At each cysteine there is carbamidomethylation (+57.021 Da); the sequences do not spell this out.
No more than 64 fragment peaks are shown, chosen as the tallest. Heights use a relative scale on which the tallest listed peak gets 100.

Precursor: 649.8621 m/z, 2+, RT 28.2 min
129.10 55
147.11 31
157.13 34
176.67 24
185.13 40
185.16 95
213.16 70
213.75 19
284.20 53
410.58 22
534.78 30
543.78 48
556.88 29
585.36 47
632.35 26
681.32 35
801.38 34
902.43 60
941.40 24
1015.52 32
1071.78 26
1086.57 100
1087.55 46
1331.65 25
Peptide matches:
* IVALTHEEMKK (confidence 0.99)
Modified residues: none
Intensity explained: 68%
Protein: Methionine aminopeptidase (map, A0ABM5M3L0)
Location: 19-29
Protein's organism: Bacillus atrophaeus
Order not fixed by the main ion series: I1-V2, H6-K10
Peak identities: 147.11 [y1], 801.38 [y6], 902.43 [y7], 1015.52 [y8], 1086.57 [y9], 543.78 [y9++], 213.16 [b2], 284.20 [b3], 129.10 [y1-H2O], 534.78 [y9-H2O++], 185.16 [a2], 157.13 [int AL-CO], 185.13 [int AL]

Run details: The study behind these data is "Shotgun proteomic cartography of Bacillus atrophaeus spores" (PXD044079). Taxon: Bacillus atrophaeus ATCC 9372. Sample details: strain: ATCC 9372; material: spores; extract: SDS-PAGE single band, trypsin digest. Digestion was done with trypsin. Instrument of acquisition: Q Exactive HF.